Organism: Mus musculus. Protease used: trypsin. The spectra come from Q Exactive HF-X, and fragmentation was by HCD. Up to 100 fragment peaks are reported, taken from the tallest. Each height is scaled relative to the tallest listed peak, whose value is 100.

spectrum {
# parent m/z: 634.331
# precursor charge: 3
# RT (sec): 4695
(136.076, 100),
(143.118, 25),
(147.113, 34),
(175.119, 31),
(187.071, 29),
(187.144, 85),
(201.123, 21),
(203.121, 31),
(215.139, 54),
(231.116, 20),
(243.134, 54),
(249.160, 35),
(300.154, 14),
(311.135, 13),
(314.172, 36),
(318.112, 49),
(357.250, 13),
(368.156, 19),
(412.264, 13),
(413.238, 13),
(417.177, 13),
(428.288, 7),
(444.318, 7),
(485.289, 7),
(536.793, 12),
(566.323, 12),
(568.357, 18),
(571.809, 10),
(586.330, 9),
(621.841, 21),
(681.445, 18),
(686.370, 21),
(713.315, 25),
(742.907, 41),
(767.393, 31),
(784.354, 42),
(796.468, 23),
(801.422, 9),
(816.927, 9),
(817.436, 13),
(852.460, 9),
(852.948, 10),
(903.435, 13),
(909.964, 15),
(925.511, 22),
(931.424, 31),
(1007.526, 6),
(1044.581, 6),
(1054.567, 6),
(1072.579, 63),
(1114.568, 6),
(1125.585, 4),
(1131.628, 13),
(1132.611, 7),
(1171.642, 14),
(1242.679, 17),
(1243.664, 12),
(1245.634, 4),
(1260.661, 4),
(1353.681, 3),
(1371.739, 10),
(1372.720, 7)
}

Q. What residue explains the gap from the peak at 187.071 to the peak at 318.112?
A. The residue mass of methionine (M) is 131.040, which matches the gap of 131.041.

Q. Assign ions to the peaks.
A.
y1: 147.113
b2: 187.071
internal EAV: 300.154
internal IEA: 314.172
b3: 318.112
y3: 412.264
internal VIEA: 413.238
b4: 417.177
y9^2: 536.793
y5: 568.357
y10^2: 586.330
y11^2: 621.841
y6: 681.445
y12^2: 686.370
y13^2: 742.907
y7: 796.468
y8: 925.511
y9-18: 1054.567
y9: 1072.579
y10: 1171.642
y11: 1242.679
y12: 1371.739

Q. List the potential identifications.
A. ADMVIEAVFEDLGVKHK
Assignment confidence: 99%

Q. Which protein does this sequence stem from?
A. Trifunctional enzyme subunit alpha, mitochondrial (Hadha, Q8BMS1), residues 441 to 457.

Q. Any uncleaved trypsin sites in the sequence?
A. Missed sites: 1, after K15.

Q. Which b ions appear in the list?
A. b2, b3 and b4.

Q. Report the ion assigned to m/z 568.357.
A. What appears at m/z 568.357 is y5, namely the last 5 residues (GVKHK), charge 1+.